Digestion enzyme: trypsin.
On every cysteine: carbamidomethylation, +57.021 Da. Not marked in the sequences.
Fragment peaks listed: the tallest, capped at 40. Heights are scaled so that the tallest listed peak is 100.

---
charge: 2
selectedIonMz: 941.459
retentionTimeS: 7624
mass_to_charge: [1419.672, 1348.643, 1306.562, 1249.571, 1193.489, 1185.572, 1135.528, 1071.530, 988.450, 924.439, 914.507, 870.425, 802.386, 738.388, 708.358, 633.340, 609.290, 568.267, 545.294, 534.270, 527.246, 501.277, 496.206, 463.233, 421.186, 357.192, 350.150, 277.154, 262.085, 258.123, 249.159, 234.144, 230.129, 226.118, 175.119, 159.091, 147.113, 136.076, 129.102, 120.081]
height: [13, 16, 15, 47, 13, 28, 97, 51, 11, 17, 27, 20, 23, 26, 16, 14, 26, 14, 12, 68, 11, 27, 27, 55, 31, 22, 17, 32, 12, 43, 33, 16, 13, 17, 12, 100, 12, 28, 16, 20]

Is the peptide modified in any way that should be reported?
Yes: oxidation on M13.

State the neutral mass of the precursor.
Computed: 1880.903 Da. Method: (m/z − 1.00728) × 2.

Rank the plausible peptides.
LYWAVNPNTDVIM[Oxidation]DSK
Chance of being right: 99%

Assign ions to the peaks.
129.102: y1-H2O, 136.076: imm(Y), 147.113: y1, 159.091: imm(W), 230.129: WA-CO internal, 234.144: y2, 249.159: a2, 258.123: WA internal, 277.154: b2, 350.150: YW internal, 357.192: WAV internal, 421.186: YWA internal, 463.233: b3, 496.206: y4, 527.246: PNTDV internal, 534.270: b4, 545.294: y5-CH4SO, 568.267: y10^2+, 609.290: y5, 633.340: b5, 708.358: y6, 924.439: y8, 1071.530: y10-CH4SO, 1135.528: y10, 1185.572: y11-CH4SO, 1249.571: y11, 1348.643: y12, 1419.672: y13

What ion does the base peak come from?
m/z 159.091 is labelled imm(W), which refers to the immonium ion of tryptophan.

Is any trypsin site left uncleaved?
Zero missed sites.

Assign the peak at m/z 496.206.
You are looking at y4 at m/z 496.206, which corresponds to the last 4 residues (MDSK), charge 1+.